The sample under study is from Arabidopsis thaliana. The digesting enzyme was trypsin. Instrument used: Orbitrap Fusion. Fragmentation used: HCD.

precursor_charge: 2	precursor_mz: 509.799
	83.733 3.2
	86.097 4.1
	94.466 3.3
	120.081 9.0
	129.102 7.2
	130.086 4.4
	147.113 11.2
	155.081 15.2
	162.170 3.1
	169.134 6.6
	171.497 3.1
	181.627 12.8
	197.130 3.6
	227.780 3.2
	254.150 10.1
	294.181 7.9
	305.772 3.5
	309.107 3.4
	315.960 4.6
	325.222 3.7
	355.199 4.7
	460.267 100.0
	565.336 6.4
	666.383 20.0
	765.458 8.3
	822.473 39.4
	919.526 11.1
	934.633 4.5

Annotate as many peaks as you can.
147.11 → y(1) +K
294.18 → y(2) +F
565.34 → y(5) +ASL
666.38 → y(6) +T
765.46 → y(7) +V
822.47 → y(8) +G
919.53 → y(9) +P
460.27 → y(9)(2+)
197.13 → b(2) +VP
254.15 → b(3) +G
129.10 → y(1)-H2O
130.09 → y(1)-NH3
169.13 → a(2)
155.08 → internal-PG
355.20 → internal-PGVT
86.10 → imm. L/I
120.08 → imm. F

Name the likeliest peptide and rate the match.
VPGVTASLFK (confidence 0.99)

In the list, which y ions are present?
y1, y2, y5, y6, y7, y8 and y9.